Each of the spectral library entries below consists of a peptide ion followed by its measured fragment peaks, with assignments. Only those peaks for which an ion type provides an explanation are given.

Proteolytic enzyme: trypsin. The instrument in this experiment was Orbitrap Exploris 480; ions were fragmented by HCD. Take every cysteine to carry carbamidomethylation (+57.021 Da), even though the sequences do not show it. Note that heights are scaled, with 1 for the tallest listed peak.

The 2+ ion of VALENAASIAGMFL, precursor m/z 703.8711
120.08/1.00 Imm-F;
132.10/0.06 y1;
143.12/0.04 a2;
157.13/0.02 int AL-CO;
171.11/0.06 b2;
173.13/0.02 int SI-CO;
183.11/0.02 int SI-H2O;
185.13/0.03 int AL;
189.07/0.02 int GM;
201.12/0.06 int SI;
243.13/0.02 int LE;
260.10/0.04 int AGM;
279.17/0.32 y2;
329.18/0.02 int SIAG;
581.29/0.02 b6-NH3;
652.33/0.02 b7-NH3;
738.38/0.06 y7;
739.37/0.03 b8-NH3;
756.39/0.04 b8;
851.45/0.03 b9-H2O;
869.46/0.03 b9;
979.52/0.03 b11-H2O;
997.52/0.05 b11
Confidence in the match: 99%

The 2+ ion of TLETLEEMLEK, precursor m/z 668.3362
129.10/0.62 y1-H2O;
130.09/0.15 y1-NH3;
147.11/0.27 y1;
187.14/1.00 a2;
197.13/0.14 b2-H2O;
215.14/0.54 b2;
258.14/0.06 y2-H2O;
326.17/0.07 b3-H2O;
344.18/0.05 b3;
389.24/0.05 y3;
520.28/0.08 y4;
649.32/0.06 y5;
778.35/0.07 y6;
891.44/0.06 y7;
992.48/0.13 y8;
1103.53/0.08 y9-H2O;
1121.53/0.16 y9
Confidence in the match: 99%

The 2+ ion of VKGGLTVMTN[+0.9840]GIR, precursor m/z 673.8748
175.12/0.66 y1;
228.17/0.16 b2;
345.22/0.59 y3;
460.25/0.24 y4;
624.34/0.38 y12²⁺;
692.34/0.22 y6;
791.41/0.20 y7;
892.45/0.38 y8;
1062.55/0.14 y10;
1119.58/1.00 y11
Confidence in the match: 98%

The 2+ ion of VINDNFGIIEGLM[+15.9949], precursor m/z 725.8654
120.08/0.25 Imm-F;
143.12/0.05 int GI-CO;
166.05/1.00 y1;
171.11/0.05 int GI;
185.16/0.16 a2;
187.07/0.03 int EG;
200.14/0.03 int IN-CO;
213.16/0.07 b2;
215.14/0.09 y2-CH4SO;
228.13/0.03 int IN;
230.08/0.06 int ND;
243.13/0.06 int IE;
272.16/0.03 y3-CH4SO;
279.13/0.13 y2;
300.15/0.09 int IEG;
336.16/0.11 y3;
413.24/0.04 int GIIE;
447.19/0.07 y4-H2O;
465.20/0.06 y4;
491.18/0.03 int NDNF;
578.28/0.05 y5;
703.33/0.03 b6;
743.33/0.07 b7-NH3;
760.36/0.04 b7;
856.41/0.06 b8-NH3;
873.44/0.04 b8
Confidence in the match: 99%

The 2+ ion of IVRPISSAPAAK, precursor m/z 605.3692
129.10/1.00 y1-H2O;
129.11/0.06 Imm-R;
130.09/0.31 y1-NH3;
141.10/0.08 int AP-CO;
147.11/0.70 y1;
159.08/0.06 int SA;
169.10/0.17 int AP;
185.16/0.09 a2;
200.14/0.11 y2-H2O;
201.12/0.10 y2-NH3;
218.15/0.50 y2;
240.13/0.20 int APA;
368.23/0.07 b7-H2O²⁺;
369.26/0.11 b3;
386.24/0.40 y4;
403.75/0.11 b8-H2O²⁺;
412.75/0.07 b8²⁺;
461.28/0.10 b9²⁺;
735.45/0.05 b7-H2O;
753.46/0.07 b7;
796.50/0.31 a8;
824.50/0.76 b8;
841.47/0.12 y9;
964.60/0.22 a10;
992.59/0.30 b10;
1035.63/0.23 a11;
1063.63/0.27 b11
Confidence in the match: 99%